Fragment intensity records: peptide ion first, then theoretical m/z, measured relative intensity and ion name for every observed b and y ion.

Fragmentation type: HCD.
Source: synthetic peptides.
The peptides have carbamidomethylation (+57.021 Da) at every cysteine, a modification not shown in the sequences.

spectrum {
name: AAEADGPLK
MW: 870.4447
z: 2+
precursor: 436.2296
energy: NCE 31
n	Ion m/z	Intensity	annotation
1	800.415	24	y8+
2	729.378	100	y7+
3	600.335	80	y6+
4	529.298	54	y5+
5	414.271	75	y4+
6	400.711	2	y8++
7	357.250	21	y3+
8	343.161	2	b4+
9	272.124	14	b3+
10	265.153	3	y5++
11	260.197	5	y2+
12	147.113	23	y1+
13	143.081	72	b2+
}

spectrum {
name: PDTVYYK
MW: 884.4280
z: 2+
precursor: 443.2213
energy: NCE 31
n	Ion m/z	Intensity	annotation
1	788.383	100	y6+
2	739.330	1	b6+
3	673.356	61	y5+
4	576.266	11	b5+
5	572.308	20	y4+
6	473.239	70	y3+
7	413.203	24	b4+
8	314.135	39	b3+
9	310.176	80	y2+
10	213.087	52	b2+
11	147.113	65	y1+
}

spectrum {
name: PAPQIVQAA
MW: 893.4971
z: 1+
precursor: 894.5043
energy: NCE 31
n	Ion m/z	Intensity	annotation
1	805.457	23	b8+
2	797.452	4	y8+
3	734.420	27	b7+
4	726.414	67	y7+
5	606.361	62	b6+
6	507.293	100	b5+
7	501.303	4	y5+
8	394.208	79	b4+
9	289.151	5	y3+
10	266.150	5	b3+
11	169.097	14	b2+
}

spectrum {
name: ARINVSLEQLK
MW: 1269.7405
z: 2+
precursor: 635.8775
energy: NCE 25
n	Ion m/z	Intensity	annotation
1	1124.642	77	b10+
2	1043.609	13	y9+
3	1011.558	100	b9+
4	930.525	7	y8+
5	883.500	71	b8+
6	816.483	6	y7+
7	754.457	41	b7+
8	717.414	22	y6+
9	641.373	17	b6+
10	630.382	7	y5+
11	600.359	2	y10++
12	562.825	11	b10++
13	554.341	23	b5+
14	517.298	12	y4+
15	506.283	26	b9++
16	455.272	4	b4+
17	442.253	32	b8++
18	388.255	29	y3+
19	377.732	3	b7++
20	341.230	2	b3+
21	260.197	47	y2+
22	228.146	8	b2+
23	147.113	52	y1+
}

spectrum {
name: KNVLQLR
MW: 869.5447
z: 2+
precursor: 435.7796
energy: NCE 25
n	Ion m/z	Intensity	annotation
1	742.457	100	y6+
2	696.440	2	b6+
3	628.414	45	y5+
4	583.356	1	b5+
5	529.346	40	y4+
6	455.298	3	b4+
7	416.262	16	y3+
8	342.214	8	b3+
9	288.203	5	y2+
10	243.145	7	b2+
11	175.119	8	y1+
}

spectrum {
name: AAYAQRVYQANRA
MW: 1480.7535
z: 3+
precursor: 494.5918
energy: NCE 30
n	Ion m/z	Intensity	annotation
1	821.426	2	y7+
2	760.410	1	b7+
3	722.358	5	y6+
4	705.865	18	y12++
5	670.347	100	y11++
6	661.342	2	b6+
7	588.815	76	y10++
8	559.295	8	y5+
9	553.297	36	y9++
10	489.267	6	y8++
11	431.236	7	y4+
12	360.199	2	y3+
13	331.174	1	b6++
14	306.145	4	b3+
15	143.081	11	b2+
}

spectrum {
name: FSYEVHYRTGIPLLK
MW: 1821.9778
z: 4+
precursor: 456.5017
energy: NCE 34
n	Ion m/z	Intensity	annotation
1	1197.710	3	y10+
2	1060.651	11	y9+
3	897.588	3	y8+
4	794.946	11	y13++
5	741.487	5	y7+
6	725.859	6	b12++
7	713.414	100	y12++
8	677.333	18	b11++
9	648.893	67	y11++
10	620.791	17	b10++
11	599.359	65	y10++
12	559.310	14	y14+++
13	530.829	30	y9++
14	530.300	26	y13+++
15	470.334	53	y4+
16	449.298	4	y8++
17	432.931	9	y11+++
18	399.908	9	y10+++
19	373.281	7	y3+
20	260.197	53	y2+
21	235.670	8	y4++
22	235.108	18	b2+
23	187.144	2	y3++
24	147.113	83	y1+
}

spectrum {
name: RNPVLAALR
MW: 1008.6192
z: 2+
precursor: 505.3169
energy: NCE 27
n	Ion m/z	Intensity	annotation
1	853.525	66	y8+
2	835.515	66	b8+
3	739.482	60	y7+
4	722.431	48	b7+
5	651.394	24	b6+
6	580.357	15	b5+
7	543.361	7	y5+
8	467.272	8	b4+
9	430.277	4	y4+
10	427.266	7	y8++
11	418.261	4	b8++
12	370.245	4	y7++
13	361.719	16	b7++
14	359.240	3	y3+
15	326.200	13	b6++
16	271.151	28	b2+
17	175.119	100	y1+
}

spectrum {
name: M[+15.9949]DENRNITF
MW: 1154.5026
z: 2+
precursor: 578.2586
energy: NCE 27
n	Ion m/z	Intensity	annotation
1	1008.474	8	y8+
2	990.431	29	b8+
3	893.448	16	y7+
4	889.383	63	b7+
5	776.299	29	b6+
6	764.405	11	y6+
7	495.719	32	b8++
8	445.195	24	b7++
9	388.653	18	b6++
10	267.134	66	y2+
11	263.070	13	b2+
12	166.086	100	y1+
}

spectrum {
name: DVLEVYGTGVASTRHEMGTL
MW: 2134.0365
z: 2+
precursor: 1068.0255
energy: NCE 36
n	Ion m/z	Intensity	annotation
1	1579.753	4	y15+
2	1416.690	21	y14+
3	1359.669	9	y13+
4	1258.621	21	y12+
5	1201.599	7	y11+
6	1104.557	2	b11+
7	1102.531	28	y10+
8	1033.520	2	b10+
9	1031.494	16	y9+
10	1010.512	2	y19++
11	960.978	1	y18++
12	951.954	2	b18++
13	944.462	9	y8+
14	877.430	2	b8+
15	857.923	1	b16++
16	843.414	6	y7+
17	839.914	3	y16++
18	793.402	2	b15++
19	790.380	5	y15++
20	776.383	1	b7+
21	719.361	3	b6+
22	708.849	2	y14++
23	687.313	7	y6+
24	680.338	1	y13++
25	629.814	3	y12++
26	601.303	1	y11++
27	556.298	17	b5+
28	457.229	100	b4+
29	421.212	2	y4+
30	328.187	80	b3+
31	290.171	1	y3+
32	233.150	2	y2+
33	215.103	85	b2+
34	132.102	1	y1+
}

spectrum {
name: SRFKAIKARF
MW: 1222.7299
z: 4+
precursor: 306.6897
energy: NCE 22
n	Ion m/z	Intensity	annotation
1	705.441	3	y6+
2	703.425	5	b6+
3	634.404	3	y5+
4	590.341	24	b5+
5	521.319	37	y4+
6	519.304	16	b4+
7	490.806	4	y8++
8	417.271	10	y7++
9	416.264	11	b7++
10	393.224	100	y3+
11	391.209	15	b3+
12	379.573	7	y9+++
13	353.558	8	b9+++
14	353.224	47	y6++
15	352.216	29	b6++
16	327.540	6	y8+++
17	322.187	20	y2+
18	317.705	14	y5++
19	301.524	5	b8+++
20	295.674	16	b5++
21	278.517	2	y7+++
22	277.845	5	b7+++
23	261.163	9	y4++
24	260.156	5	b4++
25	244.140	27	b2+
26	235.818	3	y6+++
27	197.116	6	y3++
28	166.086	4	y1+
}

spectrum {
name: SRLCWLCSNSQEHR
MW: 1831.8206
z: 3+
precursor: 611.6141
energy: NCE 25
n	Ion m/z	Intensity	annotation
1	1063.481	8	b8+
2	1017.417	83	y8+
3	976.449	25	b7+
4	857.386	83	y7+
5	829.862	17	b13++
6	816.419	92	b6+
7	795.351	17	y12++
8	770.354	50	y6+
9	703.334	100	b5+
10	658.794	8	y10++
11	656.311	67	y5+
12	632.782	17	b10++
13	569.279	42	y4+
14	565.754	17	y9++
15	517.255	42	b4+
16	509.212	50	y8++
17	488.728	25	b7++
18	441.220	25	y3+
19	429.197	25	y7++
20	408.713	33	b6++
21	385.681	17	y6++
22	352.171	33	b5++
23	328.659	25	y5++
24	312.178	25	y2+
25	175.119	33	y1+
26	156.593	8	y2++
}

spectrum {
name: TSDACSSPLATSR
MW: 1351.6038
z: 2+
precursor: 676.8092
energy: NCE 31
n	Ion m/z	Intensity	annotation
1	1251.563	2	y12+
2	1164.531	23	y11+
3	1049.504	29	y10+
4	978.467	74	y9+
5	818.437	100	y8+
6	731.405	50	y7+
7	709.246	2	b7+
8	644.373	91	y6+
9	622.214	1	b6+
10	547.320	4	y5+
11	535.182	7	b5+
12	525.256	2	y10++
13	489.737	6	y9++
14	434.236	15	y4+
15	375.151	22	b4+
16	363.199	17	y3+
17	322.690	2	y6++
18	304.114	44	b3+
19	262.151	10	y2+
20	189.087	16	b2+
21	175.119	5	y1+
}

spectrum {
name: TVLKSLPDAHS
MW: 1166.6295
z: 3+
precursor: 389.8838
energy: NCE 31
n	Ion m/z	Intensity	annotation
1	854.437	9	y8+
2	726.342	50	y7+
3	639.310	12	y6+
4	533.798	4	y10++
5	529.334	9	b5+
6	526.226	100	y5+
7	484.264	11	y9++
8	442.302	6	b4+
9	429.173	28	y4+
10	427.722	22	y8++
11	314.207	3	b3+
12	314.146	35	y3+
13	263.616	40	y5++
14	243.109	67	y2+
15	201.123	45	b2+
16	106.050	15	y1+
}